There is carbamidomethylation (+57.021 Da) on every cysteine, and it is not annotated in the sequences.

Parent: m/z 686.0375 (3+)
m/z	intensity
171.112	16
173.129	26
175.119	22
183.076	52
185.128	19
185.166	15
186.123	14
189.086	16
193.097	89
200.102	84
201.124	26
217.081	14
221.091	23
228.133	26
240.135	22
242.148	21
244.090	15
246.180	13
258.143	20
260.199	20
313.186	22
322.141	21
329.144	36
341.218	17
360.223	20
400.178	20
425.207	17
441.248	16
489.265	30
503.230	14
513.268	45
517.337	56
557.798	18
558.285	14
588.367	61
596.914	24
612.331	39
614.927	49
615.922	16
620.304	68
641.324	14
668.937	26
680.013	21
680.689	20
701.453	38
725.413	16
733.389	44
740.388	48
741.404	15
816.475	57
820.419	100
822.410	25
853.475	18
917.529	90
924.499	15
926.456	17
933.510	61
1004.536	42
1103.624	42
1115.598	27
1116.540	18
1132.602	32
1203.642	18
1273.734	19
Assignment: AQEALVQLAQALSLMENVK
Certainty: 90%
Mods: none
Elemental formula: C89H154N24O29S
Cleavages seen: 16 of 18
Neutral mass: 2055.091 Da
Order not shown by the fragments: A1-Q2, V18-K19
Ions assigned: 246.180 (y2); 360.223 (y3); 489.265 (y4); 620.304 (y5); 733.389 (y6); 820.419 (y7); 933.510 (y8); 1004.536 (y9); 1132.602 (y10); 1203.642 (y11); 200.102 (b2); 329.144 (b3); 400.178 (b4); 513.268 (b5); 612.331 (b6); 740.388 (b7); 853.475 (b8); 924.499 (b9); 557.798 (y10-H2O^2); 558.285 (y10-NH3^2); 183.076 (b2-NH3); 173.129 (int(LS-CO)); 185.128 (int(AL)); 201.124 (int(LS)); 228.133 (int(VQ)); 242.148 (int(QL)); 244.090 (int(EN)); 313.186 (int(QLA)); 341.218 (int(LVQ))
Apparently also in the isolation window: GYTSWAIGLSVTDLAGSILK (3+, m/z 684.71): 221.091 (b2); 322.141 (b3); 588.367 (y6); 701.453 (y7); 816.475 (y8); 917.529 (y9); 1103.624 (y11); 1273.734 (y13)

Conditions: The sample was prepared from Mustela nigripes. Semen from wild and captive black-footed ferrets kept on different diets (wild prairie dog diet, control horsemeat diet, vitamin E supplemented diet, carcass diet) was profiled by proteomics and transcriptomics to explore links between diet, captivity and fertility. For proteomics, semen from animals of the same diet group was pooled because protein amounts were small. The protease used was trypsin.